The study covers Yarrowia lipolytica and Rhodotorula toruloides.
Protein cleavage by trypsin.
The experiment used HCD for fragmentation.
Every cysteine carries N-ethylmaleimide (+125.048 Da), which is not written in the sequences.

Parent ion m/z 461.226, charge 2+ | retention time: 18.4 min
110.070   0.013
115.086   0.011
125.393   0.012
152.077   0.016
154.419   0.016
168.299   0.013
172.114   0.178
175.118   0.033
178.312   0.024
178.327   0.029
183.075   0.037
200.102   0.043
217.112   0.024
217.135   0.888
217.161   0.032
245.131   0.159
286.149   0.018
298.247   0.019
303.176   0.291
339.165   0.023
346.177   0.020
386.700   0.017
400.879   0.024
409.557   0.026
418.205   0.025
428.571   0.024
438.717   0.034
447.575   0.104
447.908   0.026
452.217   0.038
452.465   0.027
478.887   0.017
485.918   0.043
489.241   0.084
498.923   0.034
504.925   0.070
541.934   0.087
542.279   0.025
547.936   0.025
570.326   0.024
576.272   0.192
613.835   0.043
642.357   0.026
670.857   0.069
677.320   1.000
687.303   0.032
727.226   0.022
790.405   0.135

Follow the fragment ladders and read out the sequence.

The precursor, m/z 461.226 with charge state 2+, has neutral mass 920.437 Da.

Series: y; read from: C-terminus; start: water plus a proton (19.018):
y1 175.118: +156.100 = R
y2 303.176: +128.058 = Q
y3 418.205: +115.029 = D
y4 489.241: +71.036 = A
y5 576.272: +87.031 = S
y6 677.320: +101.048 = T
y7 790.405: +113.085 = L/I
End of the y ladder to MH+: 131.04 = M

b ions, from the N-terminus, starting at a proton (1.007):
b2 245.131: +244.124 = possibly F + P, or L/I + M
b3 346.177: +101.046 = T

The matched peptide reads MITSADQR and has a calculated mass of 920.439 Da. These steps cannot tell L from I.

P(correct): 0.99
Explained peaks:
| m/z | ion |
|---|---|
| 175.118 | y1 |
| 217.135 | a2 |
| 245.131 | b2 |
| 286.149 | y2-NH3 |
| 303.176 | y2 |
| 339.165 | y6²⁺ |
| 346.177 | b3 |
| 386.700 | y7-H2O²⁺ |
| 418.205 | y3 |
| 452.217 | precursor-H2O²⁺ |
| 489.241 | y4 |
| 576.272 | y5 |
| 677.320 | y6 |
| 790.405 | y7 |